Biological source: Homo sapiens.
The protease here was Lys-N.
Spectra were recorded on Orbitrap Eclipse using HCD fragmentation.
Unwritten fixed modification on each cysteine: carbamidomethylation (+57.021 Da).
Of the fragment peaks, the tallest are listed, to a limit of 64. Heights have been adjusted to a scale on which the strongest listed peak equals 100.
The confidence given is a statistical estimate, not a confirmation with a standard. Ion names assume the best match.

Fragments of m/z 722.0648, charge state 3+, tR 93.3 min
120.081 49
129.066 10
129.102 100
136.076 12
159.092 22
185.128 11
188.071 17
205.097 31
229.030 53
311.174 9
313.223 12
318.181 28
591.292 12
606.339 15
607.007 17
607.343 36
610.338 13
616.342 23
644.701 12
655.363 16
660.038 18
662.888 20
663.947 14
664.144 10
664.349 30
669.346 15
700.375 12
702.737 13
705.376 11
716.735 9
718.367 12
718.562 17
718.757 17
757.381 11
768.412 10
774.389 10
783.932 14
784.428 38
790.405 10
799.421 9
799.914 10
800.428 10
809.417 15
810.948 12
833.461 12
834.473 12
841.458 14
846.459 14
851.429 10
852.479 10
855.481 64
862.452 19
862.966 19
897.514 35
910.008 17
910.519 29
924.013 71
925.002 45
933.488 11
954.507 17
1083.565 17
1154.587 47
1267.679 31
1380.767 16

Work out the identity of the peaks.
205.097 y1 +W, 318.181 y2 +L, 954.507 y7, 1083.565 y8 +E, 1154.587 y9 +A, 1267.679 y10 +I, 1380.767 y11 +I, 862.452 y15++, 313.223 b3 +KAL, 784.428 b8, 897.514 b9 +I, 855.481 b16++, 924.013 b17++ +H, 846.459 b16-H2O++, 159.092 W immonium

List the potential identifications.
{"KALQGASQIIAEIRETHLW": "confident"}

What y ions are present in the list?
y1, y2, y7, y8, y9, y10, y11 and y15.

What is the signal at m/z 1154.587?
The peak at m/z 1154.587 is assigned to y9, which represents the last 9 residues (AEIRETHLW), charge 1+.